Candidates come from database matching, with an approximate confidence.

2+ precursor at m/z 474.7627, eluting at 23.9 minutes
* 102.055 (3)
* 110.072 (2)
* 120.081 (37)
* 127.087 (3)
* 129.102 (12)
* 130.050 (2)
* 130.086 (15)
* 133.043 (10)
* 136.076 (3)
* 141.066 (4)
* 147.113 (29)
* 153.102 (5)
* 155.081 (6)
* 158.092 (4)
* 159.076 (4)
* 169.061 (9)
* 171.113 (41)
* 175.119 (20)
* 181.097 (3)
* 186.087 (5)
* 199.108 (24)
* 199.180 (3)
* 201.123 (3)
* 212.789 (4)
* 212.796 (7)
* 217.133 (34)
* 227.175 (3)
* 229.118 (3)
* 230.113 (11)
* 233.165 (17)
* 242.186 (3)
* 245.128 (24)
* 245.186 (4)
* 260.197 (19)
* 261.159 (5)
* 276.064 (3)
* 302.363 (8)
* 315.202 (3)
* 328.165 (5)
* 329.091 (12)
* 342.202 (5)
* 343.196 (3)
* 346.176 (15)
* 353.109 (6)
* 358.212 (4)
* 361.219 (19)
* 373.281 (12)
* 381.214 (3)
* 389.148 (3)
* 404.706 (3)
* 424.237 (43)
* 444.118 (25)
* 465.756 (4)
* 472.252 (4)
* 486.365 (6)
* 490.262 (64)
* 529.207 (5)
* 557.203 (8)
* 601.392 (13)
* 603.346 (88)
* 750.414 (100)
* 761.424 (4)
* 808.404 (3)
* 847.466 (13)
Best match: TPFIESVR
Chance of being right: 0.99
PTMs: none
Monoisotopic mass: 947.5076 Da
Error: +3.4 ppm
Intensity explained: 66%
Cleavages seen: 6 of 7
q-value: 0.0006
Order taken from the database: S6-V7
Peak labels: 102.06 = imm. E; 120.08 = imm. F; 158.09 = y1-NH3; 171.11 = a2; 175.12 = y1; 181.10 = b2-H2O; 199.11 = b2; 217.13 = internal-PF-CO; 233.17 = internal-FI-CO; 245.13 = internal-PF; 261.16 = internal-FI; 328.17 = b3-H2O; 346.18 = b3; 358.21 = internal-PFI; 361.22 = y3; 424.24 = y7^2+; 465.76 = precursor-H2O^2+; 472.25 = y4-H2O; 490.26 = y4; 603.35 = y5; 750.41 = y6; 847.47 = y7

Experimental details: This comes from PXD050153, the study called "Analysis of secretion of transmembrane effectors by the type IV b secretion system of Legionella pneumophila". The analysed material came from Legionella pneumophila. The digesting enzyme was trypsin. Setup: Q Exactive, HCD.